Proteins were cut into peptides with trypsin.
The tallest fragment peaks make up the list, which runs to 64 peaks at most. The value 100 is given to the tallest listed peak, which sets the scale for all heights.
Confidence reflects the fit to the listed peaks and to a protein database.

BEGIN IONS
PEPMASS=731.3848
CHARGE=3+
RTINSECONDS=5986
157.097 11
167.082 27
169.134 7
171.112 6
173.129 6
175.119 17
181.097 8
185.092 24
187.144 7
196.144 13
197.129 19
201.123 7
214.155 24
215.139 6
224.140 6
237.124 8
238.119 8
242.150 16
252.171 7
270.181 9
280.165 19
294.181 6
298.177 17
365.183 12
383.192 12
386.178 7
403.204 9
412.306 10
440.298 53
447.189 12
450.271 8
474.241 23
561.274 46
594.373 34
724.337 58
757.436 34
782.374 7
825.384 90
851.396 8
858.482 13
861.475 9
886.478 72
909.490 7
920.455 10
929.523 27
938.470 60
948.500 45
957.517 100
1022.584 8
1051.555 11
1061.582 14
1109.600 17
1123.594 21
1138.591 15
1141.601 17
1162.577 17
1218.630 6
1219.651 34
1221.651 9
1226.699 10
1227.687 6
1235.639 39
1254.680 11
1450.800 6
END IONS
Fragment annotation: 157.097 = internal PS-CO, 167.082 = internal PS-H2O, 173.129 = internal SI-CO, 175.119 = y1, 185.092 = internal PS, 187.144 = internal LT-CO, 197.129 = internal LT-H2O, 201.123 = internal SI, 215.139 = internal LT, 280.165 = internal PSI-H2O, 298.177 = internal PSI, 386.178 = y3-NH3, 403.204 = y3, 412.306 = a3, 440.298 = b3, 447.189 = internal PGYE, 474.241 = y4, 561.274 = y5, 594.373 = b5, 724.337 = y6, 757.436 = b6, 825.384 = y7, 858.482 = a7, 886.478 = b7, 920.455 = y8-H2O, 929.523 = a8, 938.470 = y8, 957.517 = b8, 1051.555 = y9, 1123.594 = b10-H2O, 1138.591 = y10, 1141.601 = b10, 1235.639 = y11, 1254.680 = b11, 1450.800 = b13-H2O
Proposed peptides:
1. [Carbamidomethyl]-RLIPGYEAPSILTYSANNR: medium
Neutral mass: 2191.133 Da